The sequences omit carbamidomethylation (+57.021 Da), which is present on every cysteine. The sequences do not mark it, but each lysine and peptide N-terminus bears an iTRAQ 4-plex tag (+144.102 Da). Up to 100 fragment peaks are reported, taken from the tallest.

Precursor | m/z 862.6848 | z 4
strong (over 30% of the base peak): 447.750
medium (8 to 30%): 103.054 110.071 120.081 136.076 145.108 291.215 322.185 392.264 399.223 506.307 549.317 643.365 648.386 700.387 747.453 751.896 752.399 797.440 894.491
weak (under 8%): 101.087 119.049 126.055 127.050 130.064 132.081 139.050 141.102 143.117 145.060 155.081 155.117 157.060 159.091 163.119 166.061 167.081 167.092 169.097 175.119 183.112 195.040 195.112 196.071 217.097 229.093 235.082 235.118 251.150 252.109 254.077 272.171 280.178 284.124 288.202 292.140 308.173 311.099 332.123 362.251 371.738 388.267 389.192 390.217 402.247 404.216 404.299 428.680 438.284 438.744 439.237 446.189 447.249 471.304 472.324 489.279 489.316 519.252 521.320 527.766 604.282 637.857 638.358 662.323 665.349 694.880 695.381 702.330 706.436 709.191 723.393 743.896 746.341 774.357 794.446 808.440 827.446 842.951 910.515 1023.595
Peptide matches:
1. YIQVVYLHNNNISVVGSSDFCPPGHNTK - 0.99
Formula: C148[13C]6H235N41[15N]2O45S
Monoisotopic mass: 3446.7285 Da
Precursor mass error: -5.3 ppm
From protein: Decorin (DCN, P07585)
Neutral mass: 3446.710 Da
Stretches of unproven order: I2-Q3, H8-N9, S13-V15, G16-S17, S18-F20
Ions assigned: 291.22 (y1); 392.26 (y2); 506.31 (y3); 643.37 (y4); 322.19 (y4 2+); 700.39 (y5); 797.44 (y6); 399.22 (y6 2+); 894.49 (y7); 447.75 (y7 2+); 527.77 (y8 2+); 702.33 (y11 2+); 774.36 (y13 2+); 308.17 (b1); 549.32 (b3); 648.39 (b4); 747.45 (b5); 910.52 (b6); 1023.60 (b7); 637.86 (b9 2+); 694.88 (b10 2+); 751.90 (b11 2+); 808.44 (b12 2+); 489.28 (y3-NH3); 390.22 (y6-H2O 2+); 438.74 (y7-H2O 2+); 439.24 (y7-NH3 2+); 519.25 (y8-NH3 2+); 842.95 (b13-H2O 2+); 280.18 (a1); 521.32 (a3); 127.05 (int GS-H2O); 145.06 (int GS); 155.08 (int PG); 195.11 (int PP); 229.09 (int NN); 251.15 (int LH); 252.11 (int HN); 292.14 (int PGH); 389.19 (int PPGH); 604.28 (int PPGHNT); 110.07 (immonium H); 120.08 (immonium F); 136.08 (immonium Y); 145.11 (whole tag); 695.38 (b10 2+ 13C); 752.40 (b11 2+ 13C)

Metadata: Organism: Homo sapiens. Experimental condition: material: brain vessel tissue; groups in itraq mix: control and three intracranial aneurysm subgroups (pooled). Cleaved with trypsin. Precursors were fragmented using HCD; instrument: LTQ Orbitrap.